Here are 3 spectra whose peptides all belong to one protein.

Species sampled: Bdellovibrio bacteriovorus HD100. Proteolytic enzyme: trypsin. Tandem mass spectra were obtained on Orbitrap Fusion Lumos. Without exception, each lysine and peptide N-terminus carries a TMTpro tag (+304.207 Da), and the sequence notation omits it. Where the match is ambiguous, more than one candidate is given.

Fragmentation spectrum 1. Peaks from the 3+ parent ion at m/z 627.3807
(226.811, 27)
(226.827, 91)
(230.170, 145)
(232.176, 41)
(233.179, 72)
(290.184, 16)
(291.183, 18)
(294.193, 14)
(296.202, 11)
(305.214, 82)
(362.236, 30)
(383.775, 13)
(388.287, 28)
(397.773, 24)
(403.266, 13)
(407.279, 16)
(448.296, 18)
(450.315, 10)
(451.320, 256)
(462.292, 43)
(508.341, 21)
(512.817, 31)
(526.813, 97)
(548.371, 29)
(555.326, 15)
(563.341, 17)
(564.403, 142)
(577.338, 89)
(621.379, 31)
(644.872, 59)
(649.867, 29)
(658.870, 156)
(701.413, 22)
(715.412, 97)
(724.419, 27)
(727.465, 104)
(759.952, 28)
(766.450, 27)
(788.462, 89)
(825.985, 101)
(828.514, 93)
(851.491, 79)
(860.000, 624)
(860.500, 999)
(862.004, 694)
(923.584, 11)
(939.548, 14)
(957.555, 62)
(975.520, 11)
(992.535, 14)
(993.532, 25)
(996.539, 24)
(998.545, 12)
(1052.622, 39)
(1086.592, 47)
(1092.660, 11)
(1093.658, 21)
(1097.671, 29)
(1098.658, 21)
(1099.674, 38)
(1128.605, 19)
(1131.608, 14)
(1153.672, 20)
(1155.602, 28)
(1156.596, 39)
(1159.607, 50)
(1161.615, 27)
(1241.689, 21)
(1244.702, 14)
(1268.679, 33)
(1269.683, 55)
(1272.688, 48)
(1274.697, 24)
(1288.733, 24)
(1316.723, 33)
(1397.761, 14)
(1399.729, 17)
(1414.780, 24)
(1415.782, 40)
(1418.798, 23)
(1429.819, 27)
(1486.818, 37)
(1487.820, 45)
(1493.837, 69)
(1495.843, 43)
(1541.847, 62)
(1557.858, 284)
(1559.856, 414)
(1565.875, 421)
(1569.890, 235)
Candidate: GKEETYLK
ID confidence: 99%
Identified fragments:
mz,ion
305.214,whole tag
362.236,b1
397.773,b2 2+
451.320,y1
462.292,b3 2+
526.813,b4 2+
564.403,y2
577.338,b5 2+
621.379,precursor-H2O 3+
649.867,b6-H2O 2+
658.870,b6 2+
715.412,b7 2+
727.465,y3
759.952,y7 2+
828.514,y4
923.584,b3
939.548,y5-H2O
957.555,y5
1052.622,b4
1086.592,y6
1153.672,b5
1288.733,a6
1316.723,b6
1429.819,b7

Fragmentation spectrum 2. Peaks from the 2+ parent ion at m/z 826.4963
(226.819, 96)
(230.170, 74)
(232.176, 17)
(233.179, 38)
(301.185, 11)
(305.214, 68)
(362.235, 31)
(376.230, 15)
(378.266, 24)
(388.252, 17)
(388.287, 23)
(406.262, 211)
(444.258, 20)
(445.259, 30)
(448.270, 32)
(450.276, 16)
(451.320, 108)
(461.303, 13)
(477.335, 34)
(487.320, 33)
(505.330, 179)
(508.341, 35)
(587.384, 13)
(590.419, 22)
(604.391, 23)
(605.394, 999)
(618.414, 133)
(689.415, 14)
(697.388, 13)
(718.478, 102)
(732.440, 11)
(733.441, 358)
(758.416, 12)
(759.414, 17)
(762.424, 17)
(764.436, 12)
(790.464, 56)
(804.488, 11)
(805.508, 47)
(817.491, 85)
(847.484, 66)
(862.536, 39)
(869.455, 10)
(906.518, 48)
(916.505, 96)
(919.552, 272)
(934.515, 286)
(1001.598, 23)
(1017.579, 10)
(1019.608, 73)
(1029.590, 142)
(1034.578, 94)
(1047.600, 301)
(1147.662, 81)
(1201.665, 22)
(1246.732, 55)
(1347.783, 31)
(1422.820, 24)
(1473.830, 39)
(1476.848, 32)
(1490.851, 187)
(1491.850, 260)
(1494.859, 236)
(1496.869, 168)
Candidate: TVLDGGSLPGK
ID confidence: 99%
Identified fragments:
mz,ion
305.214,whole tag
378.266,a1
406.262,b1
451.320,y1
477.335,a2
487.320,b2-H2O
505.330,b2
508.341,y2
587.384,y3-H2O
590.419,a3
605.394,y3
618.414,b3
718.478,y4
733.441,b4
790.464,b5
805.508,y5
817.491,precursor-H2O 2+
847.484,b6
862.536,y6
906.518,a7
916.505,b7-H2O
919.552,y7
934.515,b7
1019.608,a8
1029.590,b8-H2O
1034.578,y8
1047.600,b8
1147.662,y9
1201.665,b10
1246.732,y10

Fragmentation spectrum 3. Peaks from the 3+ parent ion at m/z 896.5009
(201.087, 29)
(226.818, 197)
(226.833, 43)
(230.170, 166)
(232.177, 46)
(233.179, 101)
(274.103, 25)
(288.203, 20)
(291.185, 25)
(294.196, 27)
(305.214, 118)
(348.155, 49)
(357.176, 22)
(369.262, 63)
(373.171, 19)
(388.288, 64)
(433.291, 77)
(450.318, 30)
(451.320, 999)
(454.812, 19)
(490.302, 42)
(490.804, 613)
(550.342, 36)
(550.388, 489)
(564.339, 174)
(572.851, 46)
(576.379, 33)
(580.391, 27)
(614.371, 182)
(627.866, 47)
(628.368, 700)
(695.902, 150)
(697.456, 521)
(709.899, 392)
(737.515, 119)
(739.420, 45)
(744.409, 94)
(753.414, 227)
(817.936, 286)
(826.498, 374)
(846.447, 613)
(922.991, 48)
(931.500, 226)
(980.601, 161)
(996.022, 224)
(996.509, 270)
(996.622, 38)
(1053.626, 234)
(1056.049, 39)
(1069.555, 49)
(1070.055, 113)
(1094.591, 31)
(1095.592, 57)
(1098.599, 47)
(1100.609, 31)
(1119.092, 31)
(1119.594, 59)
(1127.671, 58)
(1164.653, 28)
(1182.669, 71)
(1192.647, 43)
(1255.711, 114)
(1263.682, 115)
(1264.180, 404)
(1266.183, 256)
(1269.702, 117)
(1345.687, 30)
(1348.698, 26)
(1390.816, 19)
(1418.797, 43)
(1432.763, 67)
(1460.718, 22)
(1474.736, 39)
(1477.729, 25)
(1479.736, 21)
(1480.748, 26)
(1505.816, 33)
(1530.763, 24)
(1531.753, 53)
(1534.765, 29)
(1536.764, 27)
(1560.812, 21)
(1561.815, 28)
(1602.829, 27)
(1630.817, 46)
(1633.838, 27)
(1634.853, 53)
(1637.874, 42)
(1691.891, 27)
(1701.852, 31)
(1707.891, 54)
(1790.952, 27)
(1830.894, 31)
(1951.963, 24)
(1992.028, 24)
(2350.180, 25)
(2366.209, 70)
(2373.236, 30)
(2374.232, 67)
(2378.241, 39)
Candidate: KQDFQYSEGVAEFVK
ID confidence: 99%
Identified fragments:
mz,ion
201.087,int(AE)
274.103,int(SEG)
305.214,whole tag
348.155,int(AEF)
357.176,int(EGVA)
369.262,b1 2+
373.171,int(SEGV)
433.291,b2 2+
451.320,y1
490.804,b3 2+
550.388,y2
564.339,b4 2+
628.368,b5 2+
697.456,y3
709.899,b6 2+
737.515,b1
744.409,b7-H2O 2+
753.414,b7 2+
817.936,b8 2+
826.498,y4
846.447,b9 2+
922.991,b11-NH3 2+
931.500,b11 2+
980.601,b3
996.022,b12 2+
1053.626,y7
1069.555,b13 2+
1070.055,b13 2+ iso1
1119.092,b14 2+
1119.594,b14 2+ iso1
1127.671,b4
1164.653,y8-H2O
1182.669,y8
1269.702,y9
1418.797,b6
1432.763,y10
1505.816,b7
1560.812,y11
1561.815,y11 iso1
1634.853,b8
1691.891,b9
1707.891,y12
1790.952,b10

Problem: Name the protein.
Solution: DNA gyrase subunit B (gyrB, Q6MRR8).

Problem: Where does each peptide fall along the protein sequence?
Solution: KQDFQYSEGVAEFVK (217-231), TVLDGGSLPGK (400-410), GKEETYLK (544-551).

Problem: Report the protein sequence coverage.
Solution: 34 of 806 residues (4%).